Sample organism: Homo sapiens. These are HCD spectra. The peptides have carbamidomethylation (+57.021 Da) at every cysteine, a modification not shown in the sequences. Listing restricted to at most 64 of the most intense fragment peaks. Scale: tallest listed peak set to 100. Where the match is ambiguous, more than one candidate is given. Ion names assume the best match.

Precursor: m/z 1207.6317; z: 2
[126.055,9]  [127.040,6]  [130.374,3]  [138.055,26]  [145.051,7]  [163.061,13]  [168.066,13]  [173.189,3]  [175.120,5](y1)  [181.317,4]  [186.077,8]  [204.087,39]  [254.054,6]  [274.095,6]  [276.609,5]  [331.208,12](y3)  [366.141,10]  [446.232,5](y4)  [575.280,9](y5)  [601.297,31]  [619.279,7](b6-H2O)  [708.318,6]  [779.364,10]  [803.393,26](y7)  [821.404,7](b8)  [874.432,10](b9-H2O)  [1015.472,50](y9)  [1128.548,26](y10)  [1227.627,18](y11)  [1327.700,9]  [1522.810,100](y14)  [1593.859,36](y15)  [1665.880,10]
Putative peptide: YLSN[+0.9840]GTLAAPVVVLPDLDEDGVR
Posterior probability: 0.90
Runners-up: n/a
PTMs: deamidation on N4
Calculated monoisotopic mass: 2413.2377 Da
Intensity explained: 58%
Bonds covered: 10 of 22
From protein: Protein FAM234B (FAM234B, A2RU67)
Taxon: Homo sapiens
Neutral mass: 2413.249 Da